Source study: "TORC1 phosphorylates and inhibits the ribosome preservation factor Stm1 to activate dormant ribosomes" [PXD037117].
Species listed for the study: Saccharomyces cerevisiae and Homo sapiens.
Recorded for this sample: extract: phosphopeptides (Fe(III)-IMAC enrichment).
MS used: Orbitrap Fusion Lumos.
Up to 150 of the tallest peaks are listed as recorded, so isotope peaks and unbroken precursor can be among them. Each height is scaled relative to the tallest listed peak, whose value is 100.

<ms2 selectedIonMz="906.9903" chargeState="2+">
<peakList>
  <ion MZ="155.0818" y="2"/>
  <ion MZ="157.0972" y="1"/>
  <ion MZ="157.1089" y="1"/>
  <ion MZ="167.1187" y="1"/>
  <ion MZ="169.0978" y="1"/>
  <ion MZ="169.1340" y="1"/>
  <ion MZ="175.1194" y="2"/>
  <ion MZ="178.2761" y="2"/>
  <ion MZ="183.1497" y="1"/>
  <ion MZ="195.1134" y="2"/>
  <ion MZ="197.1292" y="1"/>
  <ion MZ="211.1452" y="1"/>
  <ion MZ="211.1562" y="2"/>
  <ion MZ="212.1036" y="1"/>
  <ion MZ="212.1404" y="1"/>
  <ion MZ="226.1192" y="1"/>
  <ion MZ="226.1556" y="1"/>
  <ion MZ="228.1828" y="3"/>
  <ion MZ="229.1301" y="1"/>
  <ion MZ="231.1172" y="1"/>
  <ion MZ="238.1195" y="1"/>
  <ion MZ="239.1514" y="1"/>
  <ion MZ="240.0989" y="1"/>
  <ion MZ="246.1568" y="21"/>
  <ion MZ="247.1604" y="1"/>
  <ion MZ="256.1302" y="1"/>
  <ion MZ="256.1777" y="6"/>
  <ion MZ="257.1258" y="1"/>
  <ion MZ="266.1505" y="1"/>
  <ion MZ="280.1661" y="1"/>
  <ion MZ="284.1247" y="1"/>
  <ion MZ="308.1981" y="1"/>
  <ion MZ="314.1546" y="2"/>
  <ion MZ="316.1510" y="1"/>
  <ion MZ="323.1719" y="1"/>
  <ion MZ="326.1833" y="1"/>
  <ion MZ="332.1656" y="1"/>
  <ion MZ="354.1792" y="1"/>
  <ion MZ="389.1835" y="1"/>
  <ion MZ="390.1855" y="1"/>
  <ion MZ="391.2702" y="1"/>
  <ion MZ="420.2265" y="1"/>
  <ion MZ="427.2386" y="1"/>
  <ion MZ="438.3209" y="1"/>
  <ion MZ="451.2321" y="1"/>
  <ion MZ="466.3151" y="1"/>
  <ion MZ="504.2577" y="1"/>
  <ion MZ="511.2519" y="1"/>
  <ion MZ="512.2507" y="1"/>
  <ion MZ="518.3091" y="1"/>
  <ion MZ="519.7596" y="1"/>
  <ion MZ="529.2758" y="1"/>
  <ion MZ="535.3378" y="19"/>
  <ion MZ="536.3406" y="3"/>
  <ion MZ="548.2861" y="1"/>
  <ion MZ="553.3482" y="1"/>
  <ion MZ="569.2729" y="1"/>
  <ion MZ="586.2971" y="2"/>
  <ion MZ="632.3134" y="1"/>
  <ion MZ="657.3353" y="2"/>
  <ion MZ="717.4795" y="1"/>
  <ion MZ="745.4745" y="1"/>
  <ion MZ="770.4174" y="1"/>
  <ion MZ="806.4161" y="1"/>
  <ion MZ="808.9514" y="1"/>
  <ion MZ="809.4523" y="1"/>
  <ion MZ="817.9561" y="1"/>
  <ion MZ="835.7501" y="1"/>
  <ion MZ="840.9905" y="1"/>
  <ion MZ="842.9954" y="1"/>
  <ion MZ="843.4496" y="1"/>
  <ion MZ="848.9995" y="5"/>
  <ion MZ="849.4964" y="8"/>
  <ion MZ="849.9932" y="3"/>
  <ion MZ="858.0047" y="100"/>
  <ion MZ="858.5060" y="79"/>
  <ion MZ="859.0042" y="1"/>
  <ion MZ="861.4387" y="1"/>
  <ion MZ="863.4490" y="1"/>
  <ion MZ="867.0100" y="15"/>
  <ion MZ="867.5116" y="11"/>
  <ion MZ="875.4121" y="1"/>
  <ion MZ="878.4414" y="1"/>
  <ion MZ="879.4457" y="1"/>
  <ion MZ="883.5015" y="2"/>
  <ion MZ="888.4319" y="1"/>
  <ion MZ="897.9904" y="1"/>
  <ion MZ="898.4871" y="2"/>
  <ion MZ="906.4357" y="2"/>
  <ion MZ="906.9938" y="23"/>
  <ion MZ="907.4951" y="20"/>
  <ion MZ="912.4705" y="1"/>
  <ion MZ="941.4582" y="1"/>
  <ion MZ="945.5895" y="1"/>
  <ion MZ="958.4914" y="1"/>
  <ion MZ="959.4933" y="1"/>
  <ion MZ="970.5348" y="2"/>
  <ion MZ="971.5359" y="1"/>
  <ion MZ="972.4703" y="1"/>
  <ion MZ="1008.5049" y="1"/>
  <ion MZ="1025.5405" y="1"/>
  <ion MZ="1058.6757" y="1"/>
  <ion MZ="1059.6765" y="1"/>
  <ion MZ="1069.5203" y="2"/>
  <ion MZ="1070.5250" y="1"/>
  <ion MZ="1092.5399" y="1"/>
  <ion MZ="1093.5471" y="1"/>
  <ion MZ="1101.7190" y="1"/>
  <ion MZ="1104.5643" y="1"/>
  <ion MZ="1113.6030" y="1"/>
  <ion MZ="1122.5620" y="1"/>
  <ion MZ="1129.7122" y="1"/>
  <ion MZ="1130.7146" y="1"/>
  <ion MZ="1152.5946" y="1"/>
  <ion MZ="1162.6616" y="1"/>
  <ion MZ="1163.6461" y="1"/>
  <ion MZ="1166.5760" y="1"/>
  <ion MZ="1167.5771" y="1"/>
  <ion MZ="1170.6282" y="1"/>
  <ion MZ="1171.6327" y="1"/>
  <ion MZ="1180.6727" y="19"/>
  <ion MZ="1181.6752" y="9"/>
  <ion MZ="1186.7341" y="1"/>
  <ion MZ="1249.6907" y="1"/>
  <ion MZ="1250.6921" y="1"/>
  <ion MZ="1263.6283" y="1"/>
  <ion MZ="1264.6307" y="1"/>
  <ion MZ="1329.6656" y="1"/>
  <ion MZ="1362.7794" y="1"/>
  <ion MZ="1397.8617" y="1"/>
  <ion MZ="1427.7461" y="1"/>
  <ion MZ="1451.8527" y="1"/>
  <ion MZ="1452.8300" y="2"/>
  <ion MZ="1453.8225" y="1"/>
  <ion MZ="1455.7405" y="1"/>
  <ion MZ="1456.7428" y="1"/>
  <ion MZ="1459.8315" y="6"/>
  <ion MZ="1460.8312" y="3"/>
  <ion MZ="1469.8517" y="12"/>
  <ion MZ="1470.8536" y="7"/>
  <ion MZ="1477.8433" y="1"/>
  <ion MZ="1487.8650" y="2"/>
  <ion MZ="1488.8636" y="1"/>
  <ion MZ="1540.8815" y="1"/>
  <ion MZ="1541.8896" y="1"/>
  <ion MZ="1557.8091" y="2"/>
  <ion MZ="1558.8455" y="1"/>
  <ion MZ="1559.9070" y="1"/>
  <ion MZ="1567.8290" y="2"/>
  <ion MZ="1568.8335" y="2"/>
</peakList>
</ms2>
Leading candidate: RVPLS[+79.9663]PLSLLAGPADAR (confidence 99%)
Theoretical neutral mass: 1811.9659 Da; Error: +0.1 ppm; Intensity explained: 77%
Identified fragments:
175.1194: y1
246.1568: y2
529.2758: y5
586.2971: y6
657.3353: y7
770.4174: y8
883.5015: y9
970.5348: y10
1180.6727: y12
1557.8091: y15
256.1777: b2
466.3151: b4
843.4496: b7
1567.8290: b15
157.1089: y1-H2O
229.1301: y2-NH3
569.2729: y6-NH3
1162.6616: y12-H2O
1163.6461: y12-NH3
1249.6907: y13-H3PO4
1329.6656: y13-H2O
1362.7794: y14-H3PO4
1459.8315: y15-H3PO4
239.1514: b2-NH3
535.3378: b5-H3PO4
745.4745: b7-H3PO4
912.4705: b8-H2O
945.5895: b9-H3PO4
1058.6757: b10-H3PO4
1129.7122: b11-H3PO4
1186.7341: b12-H3PO4
1469.8517: b15-H3PO4
1540.8815: b16-H3PO4
228.1828: a2
438.3209: a4
858.0047: prec-H3PO4(2+)
897.9904: prec-H2O(2+)
898.4871: prec-NH3(2+)
906.9938: prec(2+)
155.0818: internal GP
169.0978: internal PA
169.1340: internal VP-CO
183.1497: internal PL-CO
197.1292: internal VP
211.1452: internal PL
226.1192: internal AGP
284.1247: internal PAD
247.1604: y2+i
536.3406: b5-H3PO4+i
858.5060: prec-H3PO4(2+)+i
859.0042: prec-H3PO4(2+)+2i
907.4951: prec(2+)+i
971.5359: y10+i
1059.6765: b10-H3PO4+i
1130.7146: b11-H3PO4+i
1181.6752: y12+i
1250.6921: y13-H3PO4+i
1460.8312: y15-H3PO4+i
1470.8536: b15-H3PO4+i
1541.8896: b16-H3PO4+i
1568.8335: b15+i